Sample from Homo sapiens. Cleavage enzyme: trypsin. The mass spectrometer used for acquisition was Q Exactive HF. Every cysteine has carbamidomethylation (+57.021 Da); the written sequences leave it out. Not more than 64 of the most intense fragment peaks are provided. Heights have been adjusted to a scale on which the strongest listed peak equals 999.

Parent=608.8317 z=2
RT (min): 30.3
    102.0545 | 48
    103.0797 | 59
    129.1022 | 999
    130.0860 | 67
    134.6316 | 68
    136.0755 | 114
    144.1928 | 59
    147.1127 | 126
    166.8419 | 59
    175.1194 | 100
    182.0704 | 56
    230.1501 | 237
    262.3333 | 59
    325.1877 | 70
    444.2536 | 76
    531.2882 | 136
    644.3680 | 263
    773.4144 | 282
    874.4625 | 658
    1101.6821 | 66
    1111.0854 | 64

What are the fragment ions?
874.4625,y8
773.4144,b7
644.3680,y6
230.1501,int TK
531.2882,y5
175.1194,y1
444.2536,b4
325.1877,b3-H2O
102.0545,immonium E

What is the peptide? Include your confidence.
(ac)-ATKTELSPTAR (confident, 99%)

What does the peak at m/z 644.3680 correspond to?
That's y6 at m/z 644.3680, in other words the last 6 residues (LSPTAR), charge 1+.

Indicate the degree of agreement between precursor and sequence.
A theoretical m/z of 608.8302 puts the error at +2.4 ppm.

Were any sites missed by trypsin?
Cleavage did not occur after K3; the total is 1.

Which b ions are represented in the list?
b4 and b7.